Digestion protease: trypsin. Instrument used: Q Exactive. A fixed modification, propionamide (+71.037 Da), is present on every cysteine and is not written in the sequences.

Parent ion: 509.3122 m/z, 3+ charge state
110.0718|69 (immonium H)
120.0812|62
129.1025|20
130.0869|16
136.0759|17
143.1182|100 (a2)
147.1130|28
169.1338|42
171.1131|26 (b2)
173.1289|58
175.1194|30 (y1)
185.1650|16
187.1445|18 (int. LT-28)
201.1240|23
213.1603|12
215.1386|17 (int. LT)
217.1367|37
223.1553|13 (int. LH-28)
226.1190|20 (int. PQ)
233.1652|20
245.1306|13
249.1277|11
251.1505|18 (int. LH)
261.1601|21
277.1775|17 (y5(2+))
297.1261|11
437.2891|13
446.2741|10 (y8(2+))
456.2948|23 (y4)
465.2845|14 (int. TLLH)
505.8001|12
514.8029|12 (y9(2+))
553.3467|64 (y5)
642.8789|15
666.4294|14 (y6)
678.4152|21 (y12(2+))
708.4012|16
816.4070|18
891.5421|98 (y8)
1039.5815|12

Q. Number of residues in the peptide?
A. Number of residues: 14.

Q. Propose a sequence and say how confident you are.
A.
#1 GLTLLHPQIPPALR: 99%

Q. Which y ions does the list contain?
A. y1, y4, y5, y6, y8, y9 and y12.

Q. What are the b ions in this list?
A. b2.